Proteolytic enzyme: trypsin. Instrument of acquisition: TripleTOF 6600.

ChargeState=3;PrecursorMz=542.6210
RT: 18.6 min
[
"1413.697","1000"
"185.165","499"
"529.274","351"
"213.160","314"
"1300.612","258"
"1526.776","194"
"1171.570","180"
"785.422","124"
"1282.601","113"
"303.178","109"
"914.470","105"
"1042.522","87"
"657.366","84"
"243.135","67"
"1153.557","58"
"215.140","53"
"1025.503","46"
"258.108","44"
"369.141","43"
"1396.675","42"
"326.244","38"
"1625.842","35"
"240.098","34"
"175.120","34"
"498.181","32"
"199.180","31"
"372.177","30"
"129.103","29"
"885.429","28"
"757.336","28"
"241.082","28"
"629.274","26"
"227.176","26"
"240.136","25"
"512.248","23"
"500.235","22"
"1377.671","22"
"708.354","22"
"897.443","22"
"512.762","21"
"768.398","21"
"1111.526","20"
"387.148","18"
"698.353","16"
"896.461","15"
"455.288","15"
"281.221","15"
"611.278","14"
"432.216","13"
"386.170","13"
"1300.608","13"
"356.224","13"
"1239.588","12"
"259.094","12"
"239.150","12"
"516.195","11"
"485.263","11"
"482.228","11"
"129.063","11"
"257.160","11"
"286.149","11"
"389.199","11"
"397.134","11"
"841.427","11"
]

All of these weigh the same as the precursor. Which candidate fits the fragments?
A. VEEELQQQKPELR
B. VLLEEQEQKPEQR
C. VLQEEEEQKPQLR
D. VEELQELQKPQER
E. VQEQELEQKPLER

Chosen: B (VLLEEQEQKPEQR). Matching the b and y ions to the spectrum gives 2 for A, 16 for B, 5 for C, 7 for D and 2 for E.

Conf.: 99%
Peak identities: {"175.120": "y1", "185.165": "a2", "199.180": "int(LL-CO)", "213.160": "b2", "215.140": "int(LE-CO)", "227.176": "int(LL)", "240.098": "int(EQ-H2O)", "241.082": "int(EE-H2O)", "243.135": "int(LE)", "257.160": "int(QK)", "258.108": "int(EQ)", "259.094": "int(EE)", "286.149": "y2-NH3", "303.178": "y2", "326.244": "b3", "369.141": "int(EEQ-H2O)", "372.177": "int(LEE)", "386.170": "int(QEQ)", "387.148": "int(EEQ)", "432.216": "y3", "455.288": "b4", "485.263": "int(LLEE)", "500.235": "int(LEEQ)", "512.248": "y4-NH3", "512.762": "y8-H2O^2", "516.195": "int(EEQE)", "529.274": "y4", "657.366": "y5", "698.353": "y11-H2O^2", "768.398": "y6-NH3", "785.422": "y6", "841.427": "b7", "896.461": "y7-H2O", "897.443": "y7-NH3", "914.470": "y7", "1025.503": "y8-NH3", "1042.522": "y8", "1153.557": "y9-H2O", "1171.570": "y9", "1282.601": "y10-H2O", "1300.612": "y10", "1396.675": "y11-NH3", "1413.697": "y11", "1526.776": "y12", "1625.842": "precursor"}